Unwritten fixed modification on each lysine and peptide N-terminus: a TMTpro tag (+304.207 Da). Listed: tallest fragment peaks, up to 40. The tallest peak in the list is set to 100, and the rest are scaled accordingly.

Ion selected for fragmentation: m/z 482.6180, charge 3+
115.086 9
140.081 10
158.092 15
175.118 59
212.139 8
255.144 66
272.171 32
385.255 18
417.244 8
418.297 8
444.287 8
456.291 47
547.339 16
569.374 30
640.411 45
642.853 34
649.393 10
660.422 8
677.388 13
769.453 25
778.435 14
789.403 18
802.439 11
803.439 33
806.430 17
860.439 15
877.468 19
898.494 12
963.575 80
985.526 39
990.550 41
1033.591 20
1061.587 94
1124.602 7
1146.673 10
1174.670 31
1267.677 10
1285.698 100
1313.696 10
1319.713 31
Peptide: RSEEALALPR (99%)
PTMs: only the fixed ones | Molecular formula: C56[13C]7H109N17[15N]2O19 | Theoretical neutral mass: 1444.8323 Da | Intensity explained: 64% | Source protein: Bifunctional epoxide hydrolase 2 (Ephx2, P34914) | Location: 25-34 | Measured neutral mass: 1444.832 Da | Residues the ladder does not order: none
Peak labels:
175.118: y1
272.171: y2
385.255: y3
456.291: y4
569.374: y5
640.411: y6
769.453: y7
898.494: y8
985.526: y9
677.388: b3
806.430: b4
877.468: b5
990.550: b6
1061.587: b7
1174.670: b8
158.092: y1-NH3
255.144: y2-NH3
789.403: b4-NH3
860.439: b5-NH3
649.393: a3
778.435: a4
1033.591: a7
1146.673: a8

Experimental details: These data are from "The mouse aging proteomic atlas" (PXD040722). The sample comes from Mus musculus. Recorded for this sample: strain: C57BL/6J; genotype: wild type; mixed in run: ages 6, 15, 24 and 30 months. Digestion enzyme: trypsin. Acquisition instrument: Orbitrap Fusion Lumos.